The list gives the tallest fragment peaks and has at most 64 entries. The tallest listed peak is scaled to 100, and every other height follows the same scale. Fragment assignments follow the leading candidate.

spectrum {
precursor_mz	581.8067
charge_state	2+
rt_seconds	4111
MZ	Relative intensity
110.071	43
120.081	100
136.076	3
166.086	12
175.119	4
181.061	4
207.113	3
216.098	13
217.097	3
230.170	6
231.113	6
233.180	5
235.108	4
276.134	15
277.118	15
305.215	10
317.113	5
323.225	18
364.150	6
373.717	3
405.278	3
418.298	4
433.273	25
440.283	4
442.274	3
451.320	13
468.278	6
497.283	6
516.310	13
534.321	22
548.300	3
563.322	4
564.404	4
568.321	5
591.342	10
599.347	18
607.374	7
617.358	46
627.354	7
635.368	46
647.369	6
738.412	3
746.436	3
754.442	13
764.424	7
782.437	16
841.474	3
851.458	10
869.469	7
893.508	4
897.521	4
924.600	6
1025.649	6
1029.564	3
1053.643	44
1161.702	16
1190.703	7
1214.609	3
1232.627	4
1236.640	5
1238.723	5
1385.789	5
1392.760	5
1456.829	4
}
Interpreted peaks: y1 +F (166.086); b1 +[TMTpro]-Q (433.273); b2 +T (534.321); b3 +T (635.368); b4 +F (782.437); b5 +S (869.469); y2-H2O (276.134); y2-NH3 (277.118); y3-NH3 (364.150); b2-H2O (516.310); b3-H2O (617.358); b4-H2O (764.424); b5-H2O (851.458); a1 (405.278); a3 (607.374); a4 (754.442); a5 (841.474); int FS-CO (207.113); int SQ (216.098); int FS-H2O (217.097); int FS (235.108); imm(F) (120.081); tag ion (305.215)
What it could be:
  [TMTpro]-QTTFSQF - firm
Molecular formula: C47[13C]7H80N10[15N]2O16 | Error: -0.2 ppm | Precursor neutral mass: 1161.599 Da | Residues whose order the peaks leave open: none

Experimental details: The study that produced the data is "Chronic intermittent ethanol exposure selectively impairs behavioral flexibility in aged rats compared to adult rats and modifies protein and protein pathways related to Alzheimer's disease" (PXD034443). Origin (species): Rattus norvegicus. Recorded for this sample: material: hippocampus; time: aged (70 weeks old at start); tmt mix: ethanol gavage and water gavage rats; fraction: 1. Cleaved with trypsin. Instrument | Q Exactive HF.